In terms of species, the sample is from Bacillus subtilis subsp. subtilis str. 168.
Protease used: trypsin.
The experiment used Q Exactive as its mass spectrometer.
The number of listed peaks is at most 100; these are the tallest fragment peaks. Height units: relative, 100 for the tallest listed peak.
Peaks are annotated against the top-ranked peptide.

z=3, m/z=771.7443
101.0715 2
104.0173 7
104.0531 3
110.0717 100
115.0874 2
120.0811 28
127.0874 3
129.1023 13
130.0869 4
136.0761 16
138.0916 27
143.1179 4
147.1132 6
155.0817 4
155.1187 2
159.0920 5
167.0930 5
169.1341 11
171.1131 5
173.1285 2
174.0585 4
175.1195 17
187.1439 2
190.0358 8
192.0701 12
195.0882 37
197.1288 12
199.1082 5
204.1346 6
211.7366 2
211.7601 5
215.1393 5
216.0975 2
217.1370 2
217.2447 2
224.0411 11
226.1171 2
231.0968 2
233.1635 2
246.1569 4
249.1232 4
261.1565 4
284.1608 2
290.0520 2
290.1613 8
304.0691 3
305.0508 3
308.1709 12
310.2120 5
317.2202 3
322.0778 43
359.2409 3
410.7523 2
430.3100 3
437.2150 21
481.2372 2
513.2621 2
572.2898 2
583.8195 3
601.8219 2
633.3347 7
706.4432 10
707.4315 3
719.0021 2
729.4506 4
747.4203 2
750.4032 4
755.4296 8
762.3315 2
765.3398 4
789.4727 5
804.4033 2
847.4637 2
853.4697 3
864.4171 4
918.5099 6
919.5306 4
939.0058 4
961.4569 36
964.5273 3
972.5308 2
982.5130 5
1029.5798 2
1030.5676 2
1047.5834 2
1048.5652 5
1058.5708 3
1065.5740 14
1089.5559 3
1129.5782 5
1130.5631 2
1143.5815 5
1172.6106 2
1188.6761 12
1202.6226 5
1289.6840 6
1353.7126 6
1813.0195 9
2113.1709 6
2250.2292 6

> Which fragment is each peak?
175.12 (y1) | 246.16 (y2) | 359.24 (y3) | 706.44 (y6) | 853.47 (y7) | 982.51 (y8) | 1129.58 (y9) | 939.01 (y16++) | 195.09 (b2) | 308.17 (b3) | 437.22 (b4) | 633.33 (b6) | 847.46 (b8) | 1047.58 (b10) | 804.40 (b14++) | 789.47 (y7-CH4SO) | 918.51 (y8-CH4SO) | 1813.02 (y16-CH4SO) | 290.16 (b3-H2O) | 1029.58 (b10-H2O) | 583.82 (b11-H2O++) | 167.09 (a2) | 310.21 (PVI internal) | 104.05 (imm. M) | 110.07 (imm. H) | 120.08 (imm. F)

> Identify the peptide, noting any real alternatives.
HGIEPVITLSHFEM[Oxidation]PLHLAR - confident, 99%

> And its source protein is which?
Aryl-phospho-beta-D-glucosidase BglA (bglA, P42973), residues 120 to 139.

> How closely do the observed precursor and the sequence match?
The m/z should be 771.7439 in theory, so the error is +0.5 ppm.

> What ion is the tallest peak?
That peak, m/z 110.0717, is imm. H: the immonium ion of histidine.